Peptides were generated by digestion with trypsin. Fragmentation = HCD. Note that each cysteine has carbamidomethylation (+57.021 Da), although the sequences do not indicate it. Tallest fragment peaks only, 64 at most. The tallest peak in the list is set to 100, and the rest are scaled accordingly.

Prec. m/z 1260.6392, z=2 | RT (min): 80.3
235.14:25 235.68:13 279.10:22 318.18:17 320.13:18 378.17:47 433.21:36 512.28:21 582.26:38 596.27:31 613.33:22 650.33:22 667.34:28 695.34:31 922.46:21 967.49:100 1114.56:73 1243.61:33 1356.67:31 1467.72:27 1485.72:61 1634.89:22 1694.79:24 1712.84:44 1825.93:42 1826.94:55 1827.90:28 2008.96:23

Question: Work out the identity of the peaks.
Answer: 235.14 = a2+ | 279.10 = internal YD | 318.18 = internal FGI | 320.13 = internal DFG | 378.17 = b3+ | 433.21 = internal DFGI | 512.28 = y4+ | 582.26 = b5+ | 613.33 = y5+ | 667.34 = a6+ | 695.34 = b6+ | 922.46 = b8+ | 967.49 = y8+ | 1114.56 = y9+ | 1243.61 = y10+ | 1356.67 = y11+ | 1467.72 = y12-H2O+ | 1485.72 = y12+ | 1712.84 = y14+ | 1825.93 = y15+ | 1826.94 = y15+ iso1 | 2008.96 = b17+

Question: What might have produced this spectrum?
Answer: {"VYDFGILNLELEFPQETHDLK": "99%"}

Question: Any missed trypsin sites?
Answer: Zero.

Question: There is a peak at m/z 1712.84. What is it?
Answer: Ion y14+ is the peak at m/z 1712.84: the last 14 residues (NLELEFPQETHDLK), charge 1+.

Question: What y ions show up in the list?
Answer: y4, y5, y8, y9, y10, y11, y12, y14 and y15.